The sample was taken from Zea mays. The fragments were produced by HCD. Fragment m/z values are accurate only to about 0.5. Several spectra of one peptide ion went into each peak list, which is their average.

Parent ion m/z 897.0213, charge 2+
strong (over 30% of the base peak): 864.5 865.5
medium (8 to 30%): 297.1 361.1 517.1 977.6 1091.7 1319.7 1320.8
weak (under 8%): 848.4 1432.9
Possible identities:
1. VNM[Oxidation]ILDNLPLVVPLAR: good
Calculated monoisotopic mass: 1792.0281 Da
Intensity explained: 91%
Backbone bonds with an ion: 5 of 15
Stretches of unproven order: V1-M3, L5-D6, P9-R16
Peak labels: 361.1 is b3, 864.5 is y8, 865.5 is y8 M+1, 977.6 is y9, 1091.7 is y10, 1319.7 is y12, 1320.8 is y12 M+1, 1432.9 is y13